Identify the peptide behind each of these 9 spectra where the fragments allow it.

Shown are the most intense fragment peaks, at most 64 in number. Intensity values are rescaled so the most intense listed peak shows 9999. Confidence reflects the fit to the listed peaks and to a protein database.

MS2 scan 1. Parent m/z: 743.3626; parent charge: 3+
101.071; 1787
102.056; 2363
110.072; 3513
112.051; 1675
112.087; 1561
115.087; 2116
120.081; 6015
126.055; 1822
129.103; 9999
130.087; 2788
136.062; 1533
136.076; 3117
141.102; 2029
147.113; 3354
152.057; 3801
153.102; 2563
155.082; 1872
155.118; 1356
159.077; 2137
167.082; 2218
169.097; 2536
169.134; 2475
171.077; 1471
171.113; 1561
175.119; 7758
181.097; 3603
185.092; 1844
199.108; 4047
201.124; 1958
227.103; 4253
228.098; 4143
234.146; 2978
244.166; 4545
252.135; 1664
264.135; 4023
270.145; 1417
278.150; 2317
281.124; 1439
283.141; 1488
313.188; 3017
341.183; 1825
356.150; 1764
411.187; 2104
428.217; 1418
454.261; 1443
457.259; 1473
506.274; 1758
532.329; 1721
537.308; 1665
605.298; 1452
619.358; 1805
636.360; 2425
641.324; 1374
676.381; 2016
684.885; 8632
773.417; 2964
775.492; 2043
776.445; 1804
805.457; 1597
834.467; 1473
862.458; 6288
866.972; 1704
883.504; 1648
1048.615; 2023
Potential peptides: no confident match

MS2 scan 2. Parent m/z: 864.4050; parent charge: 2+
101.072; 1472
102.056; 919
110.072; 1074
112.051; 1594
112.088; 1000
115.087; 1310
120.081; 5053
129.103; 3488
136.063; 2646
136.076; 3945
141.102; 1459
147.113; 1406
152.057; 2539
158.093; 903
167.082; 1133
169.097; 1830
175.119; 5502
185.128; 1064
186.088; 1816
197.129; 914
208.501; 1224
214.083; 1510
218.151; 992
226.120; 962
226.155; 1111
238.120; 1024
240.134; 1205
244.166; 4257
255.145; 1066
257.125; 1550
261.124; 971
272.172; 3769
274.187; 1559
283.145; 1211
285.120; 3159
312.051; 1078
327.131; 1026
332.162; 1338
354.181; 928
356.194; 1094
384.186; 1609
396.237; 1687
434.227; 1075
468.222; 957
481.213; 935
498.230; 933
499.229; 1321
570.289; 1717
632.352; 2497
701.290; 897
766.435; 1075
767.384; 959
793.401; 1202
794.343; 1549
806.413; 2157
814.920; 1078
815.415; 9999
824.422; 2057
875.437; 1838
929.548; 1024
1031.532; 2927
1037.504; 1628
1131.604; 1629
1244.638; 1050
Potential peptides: unknown

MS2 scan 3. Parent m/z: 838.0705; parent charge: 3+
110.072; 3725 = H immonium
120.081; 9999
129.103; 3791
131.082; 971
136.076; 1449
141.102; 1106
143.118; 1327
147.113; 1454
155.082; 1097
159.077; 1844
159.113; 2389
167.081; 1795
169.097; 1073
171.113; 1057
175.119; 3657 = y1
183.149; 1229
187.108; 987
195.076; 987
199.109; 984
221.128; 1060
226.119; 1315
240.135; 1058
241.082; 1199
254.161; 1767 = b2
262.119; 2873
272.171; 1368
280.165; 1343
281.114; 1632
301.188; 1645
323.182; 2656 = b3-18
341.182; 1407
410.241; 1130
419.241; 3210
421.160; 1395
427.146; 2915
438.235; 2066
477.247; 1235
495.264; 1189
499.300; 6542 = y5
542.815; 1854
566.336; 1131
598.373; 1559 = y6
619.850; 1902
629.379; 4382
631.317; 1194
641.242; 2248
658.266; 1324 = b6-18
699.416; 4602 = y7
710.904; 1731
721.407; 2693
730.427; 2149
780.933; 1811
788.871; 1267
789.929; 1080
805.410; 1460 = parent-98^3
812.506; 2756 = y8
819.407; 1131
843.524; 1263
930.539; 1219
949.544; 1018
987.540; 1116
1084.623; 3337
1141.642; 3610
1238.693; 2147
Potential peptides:
#1 PRSPAS[Phospho]PTDASSNTNHLTVPIGGR (confidence 0.90)
Mods: phosphorylation on S6; Chemical formula: C101H167N34O39P; Cleavages seen: 6 of 23

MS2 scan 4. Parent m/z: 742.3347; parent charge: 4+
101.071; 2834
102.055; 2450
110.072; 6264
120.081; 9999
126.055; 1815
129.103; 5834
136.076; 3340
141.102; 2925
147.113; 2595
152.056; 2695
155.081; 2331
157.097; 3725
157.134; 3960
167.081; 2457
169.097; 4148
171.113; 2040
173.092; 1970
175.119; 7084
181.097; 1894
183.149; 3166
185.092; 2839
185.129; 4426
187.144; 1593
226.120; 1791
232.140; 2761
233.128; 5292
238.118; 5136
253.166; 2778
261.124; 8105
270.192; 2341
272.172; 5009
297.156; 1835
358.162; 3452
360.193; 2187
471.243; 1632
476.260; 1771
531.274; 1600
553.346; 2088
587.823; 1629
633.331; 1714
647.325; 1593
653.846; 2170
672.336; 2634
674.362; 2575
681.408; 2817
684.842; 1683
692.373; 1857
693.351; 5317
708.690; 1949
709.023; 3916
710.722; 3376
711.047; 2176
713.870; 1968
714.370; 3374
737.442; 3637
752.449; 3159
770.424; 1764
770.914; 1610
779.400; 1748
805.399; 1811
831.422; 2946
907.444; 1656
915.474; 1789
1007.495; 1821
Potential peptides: unassigned

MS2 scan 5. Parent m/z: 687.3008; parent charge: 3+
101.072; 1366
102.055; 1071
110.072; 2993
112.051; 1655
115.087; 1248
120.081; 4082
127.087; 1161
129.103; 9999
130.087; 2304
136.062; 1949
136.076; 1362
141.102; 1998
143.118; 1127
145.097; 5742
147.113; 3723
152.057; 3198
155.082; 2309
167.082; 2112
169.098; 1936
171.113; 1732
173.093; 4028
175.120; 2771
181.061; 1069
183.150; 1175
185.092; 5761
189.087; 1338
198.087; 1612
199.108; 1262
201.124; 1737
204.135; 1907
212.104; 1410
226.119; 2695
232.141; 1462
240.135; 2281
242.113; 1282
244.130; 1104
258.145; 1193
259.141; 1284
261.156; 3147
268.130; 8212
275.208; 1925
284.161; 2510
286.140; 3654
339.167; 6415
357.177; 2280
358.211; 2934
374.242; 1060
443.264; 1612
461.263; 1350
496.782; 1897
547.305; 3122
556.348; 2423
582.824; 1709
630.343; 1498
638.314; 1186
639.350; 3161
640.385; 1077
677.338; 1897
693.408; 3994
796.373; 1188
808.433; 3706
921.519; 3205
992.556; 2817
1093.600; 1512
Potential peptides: no peptide assigned

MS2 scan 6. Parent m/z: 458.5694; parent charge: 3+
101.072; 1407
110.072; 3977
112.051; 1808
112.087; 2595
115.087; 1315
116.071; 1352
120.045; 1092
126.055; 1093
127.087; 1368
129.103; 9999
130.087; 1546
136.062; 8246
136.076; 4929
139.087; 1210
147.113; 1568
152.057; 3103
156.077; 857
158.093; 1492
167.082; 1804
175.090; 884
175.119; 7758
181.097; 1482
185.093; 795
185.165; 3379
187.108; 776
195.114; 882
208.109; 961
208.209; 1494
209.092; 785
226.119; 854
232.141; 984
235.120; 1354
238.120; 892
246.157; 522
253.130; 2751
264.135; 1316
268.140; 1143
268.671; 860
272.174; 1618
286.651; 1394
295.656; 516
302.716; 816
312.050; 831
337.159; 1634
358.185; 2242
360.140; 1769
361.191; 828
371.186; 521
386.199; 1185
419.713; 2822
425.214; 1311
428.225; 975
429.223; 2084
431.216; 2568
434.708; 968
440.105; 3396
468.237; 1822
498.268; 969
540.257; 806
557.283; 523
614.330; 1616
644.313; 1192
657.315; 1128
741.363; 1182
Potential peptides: unknown

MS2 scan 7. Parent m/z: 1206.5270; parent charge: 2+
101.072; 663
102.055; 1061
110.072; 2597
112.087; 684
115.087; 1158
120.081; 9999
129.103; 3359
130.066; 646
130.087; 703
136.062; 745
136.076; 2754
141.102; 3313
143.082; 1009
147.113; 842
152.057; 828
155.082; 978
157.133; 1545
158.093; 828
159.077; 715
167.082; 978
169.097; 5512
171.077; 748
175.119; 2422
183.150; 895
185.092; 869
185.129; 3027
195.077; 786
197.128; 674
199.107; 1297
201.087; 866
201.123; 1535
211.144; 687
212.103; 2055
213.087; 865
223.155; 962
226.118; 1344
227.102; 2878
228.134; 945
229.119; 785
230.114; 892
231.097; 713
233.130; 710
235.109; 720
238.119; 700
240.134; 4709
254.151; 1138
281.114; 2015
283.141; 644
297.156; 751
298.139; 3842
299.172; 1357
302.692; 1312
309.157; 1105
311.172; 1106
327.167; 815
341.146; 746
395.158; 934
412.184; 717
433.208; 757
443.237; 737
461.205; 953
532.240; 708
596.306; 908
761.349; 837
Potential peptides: no peptide assigned

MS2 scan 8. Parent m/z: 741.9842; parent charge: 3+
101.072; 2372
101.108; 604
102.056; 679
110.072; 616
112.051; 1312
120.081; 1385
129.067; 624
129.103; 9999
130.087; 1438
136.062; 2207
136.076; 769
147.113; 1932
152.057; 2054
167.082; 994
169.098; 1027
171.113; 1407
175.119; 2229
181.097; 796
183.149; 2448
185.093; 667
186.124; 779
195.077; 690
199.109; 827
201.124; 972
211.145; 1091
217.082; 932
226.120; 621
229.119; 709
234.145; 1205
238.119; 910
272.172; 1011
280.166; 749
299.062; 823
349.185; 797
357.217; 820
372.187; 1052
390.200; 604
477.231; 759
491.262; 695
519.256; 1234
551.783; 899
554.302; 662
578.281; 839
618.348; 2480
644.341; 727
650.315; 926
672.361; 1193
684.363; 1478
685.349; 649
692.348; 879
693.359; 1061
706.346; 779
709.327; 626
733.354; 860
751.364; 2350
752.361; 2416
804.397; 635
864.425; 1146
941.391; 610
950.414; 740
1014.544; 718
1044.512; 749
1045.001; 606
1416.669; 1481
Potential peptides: unknown

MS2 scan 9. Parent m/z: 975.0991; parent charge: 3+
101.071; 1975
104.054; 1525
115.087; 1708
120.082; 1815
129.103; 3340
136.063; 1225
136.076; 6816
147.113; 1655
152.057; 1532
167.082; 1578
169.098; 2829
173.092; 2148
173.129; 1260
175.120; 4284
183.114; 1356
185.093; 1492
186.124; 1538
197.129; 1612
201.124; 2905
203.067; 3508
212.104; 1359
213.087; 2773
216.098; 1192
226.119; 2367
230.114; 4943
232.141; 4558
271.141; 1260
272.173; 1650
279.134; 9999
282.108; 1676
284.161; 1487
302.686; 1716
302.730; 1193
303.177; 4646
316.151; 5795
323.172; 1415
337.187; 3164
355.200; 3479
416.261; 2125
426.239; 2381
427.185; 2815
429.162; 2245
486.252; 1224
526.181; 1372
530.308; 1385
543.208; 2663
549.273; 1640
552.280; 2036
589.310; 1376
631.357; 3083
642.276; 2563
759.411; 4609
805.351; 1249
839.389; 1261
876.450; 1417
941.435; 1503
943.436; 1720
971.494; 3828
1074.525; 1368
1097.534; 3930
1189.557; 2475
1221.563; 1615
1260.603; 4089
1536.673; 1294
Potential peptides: no confident match

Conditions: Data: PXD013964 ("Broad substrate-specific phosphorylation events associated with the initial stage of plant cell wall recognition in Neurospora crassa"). The sample was obtained from Neurospora crassa. Protein cleavage by trypsin. Acquisition instrument: Q Exactive.